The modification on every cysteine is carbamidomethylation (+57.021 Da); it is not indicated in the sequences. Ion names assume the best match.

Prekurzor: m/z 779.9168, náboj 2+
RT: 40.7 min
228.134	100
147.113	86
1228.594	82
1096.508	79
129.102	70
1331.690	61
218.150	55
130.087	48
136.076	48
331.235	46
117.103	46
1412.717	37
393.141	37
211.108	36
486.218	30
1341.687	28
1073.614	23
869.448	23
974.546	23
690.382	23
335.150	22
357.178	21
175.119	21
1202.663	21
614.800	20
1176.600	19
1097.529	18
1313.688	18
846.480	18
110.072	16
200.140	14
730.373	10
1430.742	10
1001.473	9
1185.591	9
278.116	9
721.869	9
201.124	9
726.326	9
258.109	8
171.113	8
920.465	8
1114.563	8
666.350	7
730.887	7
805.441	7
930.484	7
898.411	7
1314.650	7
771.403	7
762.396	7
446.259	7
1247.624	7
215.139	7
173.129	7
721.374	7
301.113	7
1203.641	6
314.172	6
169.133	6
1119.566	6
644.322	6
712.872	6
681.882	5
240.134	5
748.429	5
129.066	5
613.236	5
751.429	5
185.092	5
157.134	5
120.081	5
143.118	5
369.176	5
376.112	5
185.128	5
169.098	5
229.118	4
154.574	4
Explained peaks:
| m/z | ion |
|---|---|
| 147.113 | y1 |
| 218.150 | y2 |
| 331.235 | y3 |
| 446.259 | y4 |
| 690.382 | y6 |
| 846.480 | y7 |
| 974.546 | y8 |
| 1073.614 | y9 |
| 1202.663 | y10 |
| 1331.690 | y11 |
| 666.350 | y11(2+) |
| 730.373 | y12(2+) |
| 228.134 | b2 |
| 357.178 | b3 |
| 486.218 | b4 |
| 869.448 | b7 |
| 1228.594 | b10 |
| 614.800 | b10(2+) |
| 1341.687 | b11 |
| 1412.717 | b12 |
| 129.102 | y1-H2O |
| 130.087 | y1-NH3 |
| 201.124 | y2-NH3 |
| 1313.688 | y11-H2O |
| 1314.650 | y11-NH3 |
| 721.374 | y12-H2O(2+) |
| 721.869 | y12-NH3(2+) |
| 211.108 | b2-NH3 |
| 200.140 | a2 |
| 771.403 | precursor-NH3(2+) |
| 157.134 | int(LA-CO) |
| 185.128 | int(LA) |
| 229.118 | int(EV) |
| 258.109 | int(QE) |
| 120.081 | imm. F |
Likeliest peptide: VQEEVQRPFDLAK [very high, 99%]
Monoisotopic mass: 1557.8151 Da
Cleavages seen: 11 of 12
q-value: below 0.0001
Protein: Non-ribosomal peptide synthetase/polyketide synthase (MXAN_3779, Q1D5W2)
Organism: Myxococcus xanthus
Residues whose order the peaks leave open: P8-F9
Apparently also in the isolation window: ELAAGAQDSLTVTER (2+), giving y1 175.119, b3 314.172, y7 805.441, y8 920.465, y10 1119.566, y12 1247.624

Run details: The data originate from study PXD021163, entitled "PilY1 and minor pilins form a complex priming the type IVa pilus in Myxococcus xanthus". Sample source (organism): Myxococcus xanthus DK 1622. Conditions of this sample: strain: DK1622 derivative. Protease for the digest: trypsin. MS used: Q Exactive.